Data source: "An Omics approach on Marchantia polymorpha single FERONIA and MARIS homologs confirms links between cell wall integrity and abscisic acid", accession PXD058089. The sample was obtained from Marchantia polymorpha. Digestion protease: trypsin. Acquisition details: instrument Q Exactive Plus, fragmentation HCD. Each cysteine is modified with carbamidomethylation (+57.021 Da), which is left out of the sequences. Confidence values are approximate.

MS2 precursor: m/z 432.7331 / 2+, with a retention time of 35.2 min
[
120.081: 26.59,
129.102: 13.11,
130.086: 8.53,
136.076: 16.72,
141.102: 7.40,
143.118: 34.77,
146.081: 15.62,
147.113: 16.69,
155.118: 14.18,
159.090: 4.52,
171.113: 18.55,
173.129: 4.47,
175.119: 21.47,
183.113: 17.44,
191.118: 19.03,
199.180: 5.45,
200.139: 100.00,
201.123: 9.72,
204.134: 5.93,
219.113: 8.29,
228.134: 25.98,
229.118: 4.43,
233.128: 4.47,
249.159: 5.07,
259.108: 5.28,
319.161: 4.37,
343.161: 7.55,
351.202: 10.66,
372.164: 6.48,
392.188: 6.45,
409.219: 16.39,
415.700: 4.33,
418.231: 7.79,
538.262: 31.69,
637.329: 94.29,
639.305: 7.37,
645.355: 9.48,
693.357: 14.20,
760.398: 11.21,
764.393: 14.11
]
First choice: NIVEYAR (secure, 99%)
Formula: C38H61N11O12 | Calculated monoisotopic mass: 863.4501 Da | Matched intensity: 50% | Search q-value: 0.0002 | Observed mass: 863.452 Da | Order taken from the database: N1-I2, Y5-A6
Fragment assignments: immonium Y (136.076); y1 (175.119); a2 (200.139); internal-VE-CO (201.123); b2 (228.134); internal-VE (229.118); y3-NH3 (392.188); y3 (409.219); y4 (538.262); y5 (637.329)